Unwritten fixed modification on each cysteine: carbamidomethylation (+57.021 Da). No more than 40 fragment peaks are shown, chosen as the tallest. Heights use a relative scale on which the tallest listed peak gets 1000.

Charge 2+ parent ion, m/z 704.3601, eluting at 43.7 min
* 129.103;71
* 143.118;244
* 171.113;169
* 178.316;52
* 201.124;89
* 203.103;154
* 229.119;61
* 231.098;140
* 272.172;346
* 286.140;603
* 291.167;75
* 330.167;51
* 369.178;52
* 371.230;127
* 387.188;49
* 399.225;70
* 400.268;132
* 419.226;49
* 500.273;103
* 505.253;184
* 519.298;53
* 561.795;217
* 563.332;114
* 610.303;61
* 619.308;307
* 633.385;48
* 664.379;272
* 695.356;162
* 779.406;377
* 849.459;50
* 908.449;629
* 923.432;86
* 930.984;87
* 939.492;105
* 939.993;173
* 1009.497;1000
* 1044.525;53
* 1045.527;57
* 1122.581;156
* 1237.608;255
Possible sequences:
  GLN(+0.98)LTEDTYKPR (confidence 99%)
Formula: C61H98N16O22; Calculated monoisotopic mass: 1406.7042 Da; Share of listed intensity explained: 85%; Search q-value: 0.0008; Protein: Galectin-3-binding protein (LGALS3BP, Q08380); Taxon: Homo sapiens; Order taken from the database: G1-L2, P11-R12
Peak assignments: 272.172 [y2], 400.268 [y3], 563.332 [y4], 664.379 [y5], 779.406 [y6], 908.449 [y7], 1009.497 [y8], 505.253 [y8^2], 1122.581 [y9], 561.795 [y9^2], 1237.608 [y10], 619.308 [y10^2], 171.113 [b2], 286.140 [b3], 399.225 [b4], 500.273 [b5], 610.303 [y10-H2O^2], 143.118 [a2], 371.230 [a4], 695.356 [parent-H2O^2], 201.124 [int. LN(+0.98)-CO], 203.103 [int. TE-CO], 229.119 [int. LN(+0.98)], 231.098 [int. TE], 330.167 [int. N(+0.98)LT]

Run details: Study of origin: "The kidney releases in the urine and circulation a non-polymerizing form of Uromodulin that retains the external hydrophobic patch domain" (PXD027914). Organism: Homo sapiens. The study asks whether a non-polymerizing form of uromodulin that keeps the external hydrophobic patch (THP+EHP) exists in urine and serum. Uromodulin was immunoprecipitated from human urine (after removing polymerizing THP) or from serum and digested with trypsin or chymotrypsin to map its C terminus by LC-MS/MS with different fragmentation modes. Conditions of this sample: method: Orbitrap Fusion Lumos, trypsin digest, EThcD. The proteins were cleaved with trypsin. Fragmentation by HCD.